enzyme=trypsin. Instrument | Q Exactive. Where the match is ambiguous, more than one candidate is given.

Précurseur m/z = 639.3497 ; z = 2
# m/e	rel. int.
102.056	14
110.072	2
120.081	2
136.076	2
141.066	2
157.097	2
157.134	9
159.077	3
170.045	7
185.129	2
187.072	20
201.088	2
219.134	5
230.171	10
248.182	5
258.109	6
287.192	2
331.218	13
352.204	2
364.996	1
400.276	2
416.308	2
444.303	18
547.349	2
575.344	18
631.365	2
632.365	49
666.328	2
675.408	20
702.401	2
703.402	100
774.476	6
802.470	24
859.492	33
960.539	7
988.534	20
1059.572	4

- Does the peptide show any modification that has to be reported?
  Yes, the peptide carries a TMT 6/10/11-plex tag on the N-terminus.

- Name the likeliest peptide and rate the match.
  1. [+229.1629]-TIMGAVGEAIS | confident

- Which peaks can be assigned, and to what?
  immonium E 102.056, internal VG 157.097, internal AI-CO 157.134, internal GE-CO 159.077, internal AI 185.129, internal GE 187.072, internal EA 201.088, y2+ 219.134, intact tag 230.171, internal GEA 258.109, b1+ 331.218, a2+ 416.308, b2+ 444.303, a3+ 547.349, b3+ 575.344, b4+ 632.365, a5+ 675.408, b5+ 703.402, a6+ 774.476, b6+ 802.470, b7+ 859.492, a8+ 960.539, b8+ 988.534, b9+ 1059.572

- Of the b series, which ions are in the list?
  b1, b2, b3, b4, b5, b6, b7, b8 and b9.

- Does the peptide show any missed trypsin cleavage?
  None.

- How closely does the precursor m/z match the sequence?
  The error is -4.0 ppm relative to the theoretical m/z of 639.3523.